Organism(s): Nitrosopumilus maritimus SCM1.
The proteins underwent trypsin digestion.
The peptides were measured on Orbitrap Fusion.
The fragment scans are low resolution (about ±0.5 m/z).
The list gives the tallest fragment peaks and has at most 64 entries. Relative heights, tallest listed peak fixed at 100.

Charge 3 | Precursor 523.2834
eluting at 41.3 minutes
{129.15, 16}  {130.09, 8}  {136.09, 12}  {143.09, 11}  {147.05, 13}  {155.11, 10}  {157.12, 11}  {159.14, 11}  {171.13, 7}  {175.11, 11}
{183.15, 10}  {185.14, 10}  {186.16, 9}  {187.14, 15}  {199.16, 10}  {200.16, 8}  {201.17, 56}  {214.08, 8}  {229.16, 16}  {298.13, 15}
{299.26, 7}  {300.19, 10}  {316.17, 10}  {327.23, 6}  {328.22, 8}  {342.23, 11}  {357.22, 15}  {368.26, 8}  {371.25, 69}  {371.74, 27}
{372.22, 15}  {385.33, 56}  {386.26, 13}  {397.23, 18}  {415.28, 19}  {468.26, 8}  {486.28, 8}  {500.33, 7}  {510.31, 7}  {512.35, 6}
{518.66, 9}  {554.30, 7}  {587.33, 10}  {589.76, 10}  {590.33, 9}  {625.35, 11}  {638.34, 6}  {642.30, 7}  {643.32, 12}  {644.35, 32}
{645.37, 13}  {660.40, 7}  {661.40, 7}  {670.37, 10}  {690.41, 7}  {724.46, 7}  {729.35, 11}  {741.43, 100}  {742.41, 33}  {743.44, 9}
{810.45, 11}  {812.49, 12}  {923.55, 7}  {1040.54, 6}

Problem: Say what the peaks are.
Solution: 157.12 = y1-H2O; 175.11 = y1; 201.17 = a2; 229.16 = b2; 298.13 = b3-H2O; 316.17 = b3; 368.26 = y3-NH3; 371.25 = y7++; 385.33 = y3; 386.26 = y3 M+1; 397.23 = b4-H2O; 415.28 = b4; 500.33 = y4; 510.31 = b5-H2O; 587.33 = y5; 625.35 = b6-H2O; 643.32 = b6; 644.35 = y6; 645.37 = y6 M+1; 661.40 = y13-H2O++; 670.37 = y13++; 724.46 = y7-NH3; 741.43 = y7; 742.41 = y7 M+1; 812.49 = y8; 1040.54 = y10

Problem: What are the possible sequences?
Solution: DLSVLDLAPGSDPIR
Posterior probability: 0.99

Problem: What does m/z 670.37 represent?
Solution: The m/z 670.37 peak is y13++, meaning the last 13 residues (SVLDLAPGSDPIR), charge 2+.

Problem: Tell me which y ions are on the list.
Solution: y1, y3, y4, y5, y6, y7, y8, y10 and y13.

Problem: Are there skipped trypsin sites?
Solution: No, none.

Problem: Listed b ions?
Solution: b2, b3, b4 and b6.